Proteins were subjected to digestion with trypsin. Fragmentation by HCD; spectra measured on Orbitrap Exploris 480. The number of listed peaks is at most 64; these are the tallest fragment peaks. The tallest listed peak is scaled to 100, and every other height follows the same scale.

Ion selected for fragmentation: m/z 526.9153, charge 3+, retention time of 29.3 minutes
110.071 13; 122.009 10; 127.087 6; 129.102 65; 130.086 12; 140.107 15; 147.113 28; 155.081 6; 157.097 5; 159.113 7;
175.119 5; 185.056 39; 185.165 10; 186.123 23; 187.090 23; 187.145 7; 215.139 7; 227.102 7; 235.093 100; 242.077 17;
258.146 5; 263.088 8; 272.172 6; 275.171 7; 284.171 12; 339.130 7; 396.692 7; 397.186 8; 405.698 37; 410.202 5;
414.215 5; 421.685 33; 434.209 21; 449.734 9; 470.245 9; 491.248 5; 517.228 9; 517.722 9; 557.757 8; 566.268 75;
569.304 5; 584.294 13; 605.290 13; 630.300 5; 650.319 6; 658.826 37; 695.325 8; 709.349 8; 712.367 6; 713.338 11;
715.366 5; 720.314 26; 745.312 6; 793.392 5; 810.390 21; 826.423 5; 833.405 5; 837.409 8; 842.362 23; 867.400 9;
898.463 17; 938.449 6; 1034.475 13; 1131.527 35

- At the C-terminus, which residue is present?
  K, lysine.

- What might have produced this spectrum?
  {"C[Methylthio]IGKPGGSLDNSEQK": "very strong, 99%"}

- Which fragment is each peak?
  {"a1": 122.009, "internal PG-CO": 127.087, "y1-H2O": 129.102, "y1-NH3": 130.086, "y1": 147.113, "internal PG": 155.081, "internal GK": 186.123, "a2": 235.093, "y2-NH3": 258.146, "b2": 263.088, "y2": 275.171, "y4": 491.248, "y11-NH3^2+": 557.757, "y11^2+": 566.268, "y5": 605.290, "y13-NH3^2+": 650.319, "y13^2+": 658.826, "y14^2+": 715.366, "y6": 720.314, "y7": 833.405, "y10": 1034.475, "y11": 1131.527}

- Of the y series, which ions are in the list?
  y1, y2, y4, y5, y6, y7, y10, y11, y13 and y14.